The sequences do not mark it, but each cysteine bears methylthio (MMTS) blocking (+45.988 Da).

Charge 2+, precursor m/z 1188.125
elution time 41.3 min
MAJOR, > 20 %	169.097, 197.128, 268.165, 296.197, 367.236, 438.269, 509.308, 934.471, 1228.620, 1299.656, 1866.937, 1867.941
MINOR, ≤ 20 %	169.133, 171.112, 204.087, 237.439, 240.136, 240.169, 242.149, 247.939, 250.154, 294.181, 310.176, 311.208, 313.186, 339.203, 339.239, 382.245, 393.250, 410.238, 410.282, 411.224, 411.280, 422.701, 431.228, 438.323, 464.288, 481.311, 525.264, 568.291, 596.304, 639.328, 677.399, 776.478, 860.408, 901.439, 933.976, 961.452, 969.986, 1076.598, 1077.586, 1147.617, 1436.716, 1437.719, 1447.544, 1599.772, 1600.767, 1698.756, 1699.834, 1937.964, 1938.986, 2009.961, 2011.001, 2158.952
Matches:
#1 APVVAAPAVYHAPVATTYANTYK (confidence 99%)
Modified residues: none
Chemical formula: C111H167N27O31
Calculated monoisotopic mass: 2374.2321 Da
Share of listed intensity explained: 70%
Cleavages seen: 16 of 22
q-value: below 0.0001
Protein match: Cuticle protein 12.5-like (LOC103511709, A0A1S3D5E8)
Location: 74-96
Taxon: Diaphorina citri
Stretches of unproven order: A1-P2, P7-A8, P13-A15, T17-Y18, Y22-K23
Fragment assignments: 169.097 b2, 169.133 internal PV-CO, 171.112 internal VA, 197.128 internal PV, 240.136 internal AAP, 240.169 a3, 242.149 internal VAA, 250.154 b3-H2O, 268.165 b3, 296.197 internal PVV, 310.176 y2, 339.203 internal VAAP, 339.239 a4, 367.236 b4, 411.224 y3, 431.228 internal PAVY, 438.269 b5, 481.311 a6, 509.308 b6, 525.264 y4, 568.291 internal PAVYH, 596.304 y5, 639.328 internal PAVYHA, 677.399 b8, 776.478 b9, 860.408 y7, 933.976 y17(2+), 934.471 y17(2+) isotope, 961.452 y8, 1076.598 b11, 1147.617 b12, 1228.620 y11, 1299.656 y12, 1436.716 y13, 1437.719 y13 isotope, 1599.772 y14, 1600.767 y14 isotope, 1866.937 y17, 1937.964 y18

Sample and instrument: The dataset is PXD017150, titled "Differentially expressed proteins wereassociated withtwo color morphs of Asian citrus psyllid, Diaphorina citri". Sampled organism(s): Diaphorina citri. Whole psyllids cryoground, TCA/acetone precipitation, urea/TEAB resuspension, DTT reduction, MMTS alkylation, trypsin digestion, MCX SPE cleanup; LC-MS/MS on a Q Exactive. Protease used: trypsin. MS used: Q Exactive.